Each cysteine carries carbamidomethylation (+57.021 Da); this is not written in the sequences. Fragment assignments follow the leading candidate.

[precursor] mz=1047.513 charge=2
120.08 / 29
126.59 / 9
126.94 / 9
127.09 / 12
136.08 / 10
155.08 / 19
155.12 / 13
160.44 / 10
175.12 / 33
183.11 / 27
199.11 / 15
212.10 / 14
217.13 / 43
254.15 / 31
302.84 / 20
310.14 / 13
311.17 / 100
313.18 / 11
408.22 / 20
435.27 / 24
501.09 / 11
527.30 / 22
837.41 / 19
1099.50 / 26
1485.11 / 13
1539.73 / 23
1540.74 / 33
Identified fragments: 175.12 = y1 +R | 435.27 = y3 +FL | 837.41 = y7 | 1099.50 = y9 +FD | 1539.73 = y13 | 183.11 = b2 +[+26.0157]-VG | 254.15 = b3 +A | 311.17 = b4 +G | 408.22 = b5 +P | 155.12 = a2 | 127.09 = int(GP-28) | 155.08 = int(GP) | 199.11 = int(PT) | 120.08 = Imm-F | 1540.74 = y13 iso1
Best hit: [+26.0157]-VGAGPFPTELFDETGDFLR, fairly high, 90%
Monoisotopic mass: 2093.0106 Da
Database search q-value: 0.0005
Source protein: Adenylosuccinate synthetase (purA, B4F271)
Location: 274-292
Neutral mass: 2093.011 Da
Order not shown by the fragments: V1-G2, P7-L10, F11-D12, E13-D16, F17-L18

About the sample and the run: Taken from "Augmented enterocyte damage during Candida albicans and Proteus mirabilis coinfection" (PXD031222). Species listed for the study: Candida albicans and Proteus mirabilis HI4320. Experimental condition: strain: HI4320; medium: KBM cell culture medium; treatment: none (unconditioned medium); time: 5 h. Enzyme used for proteolysis: trypsin. The peptides were measured on Q Exactive HF.